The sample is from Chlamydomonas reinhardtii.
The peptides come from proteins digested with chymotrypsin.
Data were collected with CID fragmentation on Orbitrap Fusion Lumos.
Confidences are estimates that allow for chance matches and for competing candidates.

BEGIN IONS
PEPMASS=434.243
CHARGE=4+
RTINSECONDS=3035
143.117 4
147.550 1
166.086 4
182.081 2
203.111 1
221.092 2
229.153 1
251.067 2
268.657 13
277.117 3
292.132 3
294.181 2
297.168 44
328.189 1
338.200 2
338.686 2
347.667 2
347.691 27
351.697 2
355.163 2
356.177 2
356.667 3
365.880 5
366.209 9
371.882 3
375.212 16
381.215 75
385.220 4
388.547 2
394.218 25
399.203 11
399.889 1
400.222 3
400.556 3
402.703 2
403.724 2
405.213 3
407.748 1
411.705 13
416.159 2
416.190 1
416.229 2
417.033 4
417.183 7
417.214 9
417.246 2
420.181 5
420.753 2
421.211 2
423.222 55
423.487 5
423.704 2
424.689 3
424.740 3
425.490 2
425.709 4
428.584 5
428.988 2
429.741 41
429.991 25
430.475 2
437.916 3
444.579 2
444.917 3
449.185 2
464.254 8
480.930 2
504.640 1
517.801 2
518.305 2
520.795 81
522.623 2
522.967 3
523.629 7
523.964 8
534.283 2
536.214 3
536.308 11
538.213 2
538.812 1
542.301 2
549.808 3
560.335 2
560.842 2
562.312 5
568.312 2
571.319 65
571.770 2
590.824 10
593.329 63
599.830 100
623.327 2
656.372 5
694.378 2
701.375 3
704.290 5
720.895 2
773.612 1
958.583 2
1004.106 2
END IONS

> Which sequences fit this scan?
LRDGSRLEITGIEKF (secure, 99%)

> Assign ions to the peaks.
[(166.086, "y1"), (203.111, "y3-H2O^2"), (268.657, "y4^2"), (294.181, "y2"), (297.168, "y5^2"), (338.686, "y6-H2O^2"), (347.691, "y6^2"), (381.215, "b10^3"), (385.220, "b3"), (400.222, "b11^3"), (400.556, "b11^3+i"), (405.213, "y3-H2O"), (416.190, "internal RDGS"), (423.222, "y3"), (429.741, "parent-H2O^4"), (429.991, "parent-NH3^4"), (437.916, "b12^3"), (464.254, "b8^2"), (480.930, "b13^3"), (520.795, "b9^2"), (523.629, "b14^3"), (523.964, "b14^3+i"), (536.308, "y4"), (562.312, "b10-H2O^2"), (571.319, "b10^2"), (590.824, "b11-H2O^2"), (593.329, "y5"), (599.830, "b11^2"), (656.372, "b12^2"), (694.378, "y6"), (720.895, "b13^2")]

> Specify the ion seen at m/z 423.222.
At m/z 423.222 the ion is y3, which denotes the last 3 residues (EKF), charge 1+.

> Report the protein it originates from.
YdbS-like PH domain-containing protein (CHLRE_07g321300v5, A0A2K3DJ24), residues 170 to 184.

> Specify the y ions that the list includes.
y1, y2, y3, y4, y5 and y6.

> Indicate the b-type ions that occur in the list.
b3, b8, b9, b10, b11, b12, b13 and b14.